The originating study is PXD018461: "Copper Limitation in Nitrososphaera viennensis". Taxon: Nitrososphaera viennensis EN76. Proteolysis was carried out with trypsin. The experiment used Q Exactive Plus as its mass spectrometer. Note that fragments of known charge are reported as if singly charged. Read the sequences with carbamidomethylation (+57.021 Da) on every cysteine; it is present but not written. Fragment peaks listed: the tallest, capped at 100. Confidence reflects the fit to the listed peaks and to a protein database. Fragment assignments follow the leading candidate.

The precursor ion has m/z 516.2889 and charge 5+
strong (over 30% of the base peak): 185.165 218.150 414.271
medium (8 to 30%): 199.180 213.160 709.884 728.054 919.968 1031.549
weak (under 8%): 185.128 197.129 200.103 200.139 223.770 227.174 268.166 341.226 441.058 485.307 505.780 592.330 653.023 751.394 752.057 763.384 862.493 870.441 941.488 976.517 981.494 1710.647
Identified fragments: 218.150 y2 +AK | 414.271 y4 +PV | 485.307 y5 +A | 862.493 y8 +YTL | 709.884 y13²⁺ | 653.023 y18³⁺ | 751.394 y21³⁺ +ASH | 213.160 b2 +VI | 200.139 y2-H2O | 185.165 a2 | 185.128 int LA | 197.129 int PV | 199.180 int IL-CO | 227.174 int IL | 268.166 int APV
Interpretation: VILASHLGRPDGRDIDYTLAPVAK
P(correct): 90%
Mods: none
Molecular formula: C115H189N33O34
Monoisotopic mass: 2576.4075 Da
Error: +0.3 ppm
Matched intensity: 73%
Bonds covered: 8 of 23
Source protein: Phosphoglycerate kinase (pgk, A0A060HG26)
Organism: Nitrososphaera viennensis
Measured neutral mass: 2576.408 Da